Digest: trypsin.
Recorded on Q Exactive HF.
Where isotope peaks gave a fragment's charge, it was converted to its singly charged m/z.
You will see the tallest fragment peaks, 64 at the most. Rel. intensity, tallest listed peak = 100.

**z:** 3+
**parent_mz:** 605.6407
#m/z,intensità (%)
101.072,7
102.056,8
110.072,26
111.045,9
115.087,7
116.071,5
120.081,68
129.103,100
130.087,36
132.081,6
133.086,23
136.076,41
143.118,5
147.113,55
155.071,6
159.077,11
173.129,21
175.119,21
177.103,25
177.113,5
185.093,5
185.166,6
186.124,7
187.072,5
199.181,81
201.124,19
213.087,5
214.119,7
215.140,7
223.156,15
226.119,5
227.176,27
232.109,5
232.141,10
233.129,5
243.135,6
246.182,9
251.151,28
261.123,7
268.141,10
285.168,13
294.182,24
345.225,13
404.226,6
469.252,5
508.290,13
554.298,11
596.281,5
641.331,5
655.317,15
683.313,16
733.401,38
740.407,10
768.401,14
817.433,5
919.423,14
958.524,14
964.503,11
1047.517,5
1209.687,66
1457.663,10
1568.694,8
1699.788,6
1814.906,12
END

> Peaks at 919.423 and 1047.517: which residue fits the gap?
A gap of 128.094 fits lysine (K), residue mass 128.095.

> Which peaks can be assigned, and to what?
147.113 is y1 +K; 294.182 is y2 +F; 554.298 is y4 +PY; 641.331 is y5 +S; 919.423 is y7 +DY; 1047.517 is y8 +K; 285.168 is b2 +QR; 469.252 is b4 +PS; 655.317 is b5 +E(+57.02); 768.401 is b6 +I; 129.103 is y1-H2O; 130.087 is y1-NH3; 268.141 is b2-NH3; 101.072 is a1; 740.407 is a6; 1814.906 is parent; 120.081 is immonium F; 136.076 is immonium Y

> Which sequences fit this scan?
QRPSE(+57.02)IKDYSPYFK
Estimated probability: 90%

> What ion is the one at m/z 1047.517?
The signal at m/z 1047.517 corresponds to y8, namely the last 8 residues (KDYSPYFK), charge 1+.

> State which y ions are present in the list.
y1, y2, y4, y5, y7 and y8.

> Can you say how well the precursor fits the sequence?
The error is +0.2 ppm relative to the theoretical m/z of 605.6406.

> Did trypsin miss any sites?
Cleavage did not occur after K7; the total is 1.